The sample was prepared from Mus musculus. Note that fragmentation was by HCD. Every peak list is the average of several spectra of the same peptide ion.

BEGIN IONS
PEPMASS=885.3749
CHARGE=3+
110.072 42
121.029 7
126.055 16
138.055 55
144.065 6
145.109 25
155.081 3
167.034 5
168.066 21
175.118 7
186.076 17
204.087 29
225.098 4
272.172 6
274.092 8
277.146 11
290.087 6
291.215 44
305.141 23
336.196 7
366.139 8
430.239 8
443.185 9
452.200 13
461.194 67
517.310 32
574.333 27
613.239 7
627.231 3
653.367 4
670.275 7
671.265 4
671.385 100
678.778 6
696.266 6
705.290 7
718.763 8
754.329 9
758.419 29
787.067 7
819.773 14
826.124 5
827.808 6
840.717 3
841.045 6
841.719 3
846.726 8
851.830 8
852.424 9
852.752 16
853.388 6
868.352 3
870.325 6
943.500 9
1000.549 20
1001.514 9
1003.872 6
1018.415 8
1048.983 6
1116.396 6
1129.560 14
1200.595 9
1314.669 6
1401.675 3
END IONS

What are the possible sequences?
* [iTRAQ4plex]-C[Carbamidomethyl]SS[Phospho]PVDMDHSNAEGGQSPGPEK[iTRAQ4plex], 90%
* [iTRAQ4plex]-C[Carbamidomethyl]S[Phospho]SPVDMDHSNAEGGQSPGPEK[iTRAQ4plex], 10%

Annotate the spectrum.
Imm-H	110.072
whole tag	145.109
int PG	155.081
int HS	225.098
a1	277.146
y1	291.215
b1	305.141
y5^2	336.196
b3-98	461.194
y3	517.310
y4	574.333
b9^2	627.231
y5-18	653.367
y5	671.385
b11-98^2	678.778
b11-18^2	718.763
y6	758.419
b13^2	827.808
b6	870.325
y8	943.500
b8-98	1018.415
b8	1116.396
y10	1129.560
y11	1200.595
y13	1401.675

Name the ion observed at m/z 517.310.
The peak at m/z 517.310 comes from y3, that is, the last 3 residues (PEK), charge 1+.

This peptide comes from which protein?
Serine/threonine-protein phosphatase 6 regulatory subunit 2 (Ppp6r2, Q8R3Q2), residues 744 to 765.

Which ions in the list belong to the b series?
b1, b6, b8, b9 and b13.

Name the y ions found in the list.
y1, y3, y4, y5, y6, y8, y10, y11 and y13.